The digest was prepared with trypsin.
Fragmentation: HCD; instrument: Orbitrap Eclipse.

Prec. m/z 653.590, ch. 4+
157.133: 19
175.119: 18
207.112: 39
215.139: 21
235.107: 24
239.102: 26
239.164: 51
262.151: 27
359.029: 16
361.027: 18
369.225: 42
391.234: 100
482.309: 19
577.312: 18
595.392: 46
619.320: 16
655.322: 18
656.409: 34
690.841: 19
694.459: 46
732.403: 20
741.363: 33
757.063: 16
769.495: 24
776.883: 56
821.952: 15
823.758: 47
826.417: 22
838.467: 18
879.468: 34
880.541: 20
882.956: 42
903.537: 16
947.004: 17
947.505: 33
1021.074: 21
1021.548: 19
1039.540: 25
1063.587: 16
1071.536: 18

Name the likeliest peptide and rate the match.
AAAETQFKLVATAYEILRDEESR
Probability: 0.99
Not ruled out: none

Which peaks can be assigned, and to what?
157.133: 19 none
175.119: 18 y1
207.112: 39 none
215.139: 21 none
235.107: 24 none
239.102: 26 none
239.164: 51 none
262.151: 27 y2
359.029: 16 none
361.027: 18 none
369.225: 42 none
391.234: 100 none
482.309: 19 none
577.312: 18 none
595.392: 46 none
619.320: 16 none
655.322: 18 y10^2
656.409: 34 none
690.841: 19 y11^2
694.459: 46 none
732.403: 20 none
741.363: 33 y12^2
757.063: 16 y19^3
769.495: 24 none
776.883: 56 y13^2
821.952: 15 none
823.758: 47 y21^3
826.417: 22 y14^2
838.467: 18 none
879.468: 34 none
880.541: 20 none
882.956: 42 y15^2
903.537: 16 none
947.004: 17 y16^2
947.505: 33 y16^2 13C
1021.074: 21 none
1021.548: 19 none
1039.540: 25 none
1063.587: 16 none
1071.536: 18 none
Likely also present: EKEATAC[+57.0215]TFALAYGSAVKQINKWVLLPPR [z=5] - y3 369.225, y4 482.309, y5 595.392, y6 694.459, y7 880.541